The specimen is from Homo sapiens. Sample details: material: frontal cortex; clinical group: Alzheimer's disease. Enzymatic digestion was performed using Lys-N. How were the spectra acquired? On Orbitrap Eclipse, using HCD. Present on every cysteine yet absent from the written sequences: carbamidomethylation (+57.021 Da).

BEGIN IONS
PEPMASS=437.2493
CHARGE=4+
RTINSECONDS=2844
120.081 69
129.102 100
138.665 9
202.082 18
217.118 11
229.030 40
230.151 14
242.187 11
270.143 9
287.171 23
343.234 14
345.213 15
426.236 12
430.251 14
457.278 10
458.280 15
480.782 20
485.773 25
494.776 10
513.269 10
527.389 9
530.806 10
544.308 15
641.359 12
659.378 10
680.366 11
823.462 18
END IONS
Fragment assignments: y2 (217.12) | y3 (345.21) | y6 (659.38) | y8++ (430.25) | b3 (287.17) | b5 (513.27) | b6 (641.36) | b9++ (494.78) | b10++ (544.31) | b3-NH3 (270.14) | b9-H2O++ (485.77) | int SN (202.08) | int KT (230.15) | int IK (242.19) | int IKT (343.23) | int NIKT (457.28) | imm(F) (120.08)
Interpretation: KGTPEKVFTVSNIKTP (confidence 0.99)
PTMs: none; Formula: C79H132N20O24; Monoisotopic mass: 1744.9723 Da; Mass error: -2.4 ppm; Intensity explained: 54%; Measured neutral mass: 1744.968 Da